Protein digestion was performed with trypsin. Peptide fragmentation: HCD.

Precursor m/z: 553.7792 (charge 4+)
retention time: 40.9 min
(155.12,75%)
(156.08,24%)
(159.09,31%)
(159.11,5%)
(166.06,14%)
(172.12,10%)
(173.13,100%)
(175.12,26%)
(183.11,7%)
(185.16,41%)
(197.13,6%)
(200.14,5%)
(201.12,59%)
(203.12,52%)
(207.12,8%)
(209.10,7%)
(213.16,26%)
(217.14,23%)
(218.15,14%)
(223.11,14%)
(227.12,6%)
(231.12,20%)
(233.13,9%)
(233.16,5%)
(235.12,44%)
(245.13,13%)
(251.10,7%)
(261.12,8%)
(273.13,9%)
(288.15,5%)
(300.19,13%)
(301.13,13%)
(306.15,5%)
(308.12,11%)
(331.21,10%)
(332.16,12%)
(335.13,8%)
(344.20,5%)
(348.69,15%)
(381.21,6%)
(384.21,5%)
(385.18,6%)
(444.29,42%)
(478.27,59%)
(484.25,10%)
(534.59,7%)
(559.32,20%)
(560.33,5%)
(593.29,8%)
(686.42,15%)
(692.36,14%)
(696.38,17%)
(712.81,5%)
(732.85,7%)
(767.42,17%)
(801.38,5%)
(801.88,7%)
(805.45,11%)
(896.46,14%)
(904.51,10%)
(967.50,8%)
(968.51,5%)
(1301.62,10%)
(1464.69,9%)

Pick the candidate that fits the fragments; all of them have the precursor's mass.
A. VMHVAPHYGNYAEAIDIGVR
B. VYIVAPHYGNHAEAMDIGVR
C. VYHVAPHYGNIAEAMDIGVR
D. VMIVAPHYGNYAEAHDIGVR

Selected: D, VMIVAPHYGNYAEAHDIGVR. Per candidate, the matched b and y ions number 5 for A, 4 for B, 5 for C and 18 for D.

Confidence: confident, 99%
Peak assignments:
mz,ion
175.12,y1
203.12,a2
231.12,b2
306.15,internal APH
331.21,y3
335.13,internal YGN
344.20,b3
348.69,y6++
384.21,y7++
444.29,y4
484.25,y9++
534.59,y14+++
559.32,y5
696.38,y6
732.85,y13++
767.42,y7
801.38,y14++
801.88,y14++ isotope
896.46,y8
967.50,y9
1301.62,y12
1464.69,y13
Probably mixed in: SIVLVDPYAK, 2+, precursor 552.82. Ions: b2 201.12, y2 218.15, b3 300.19, y3 381.21, y4 478.27, y5 593.29, y6 692.36, y7 805.45, y8 904.51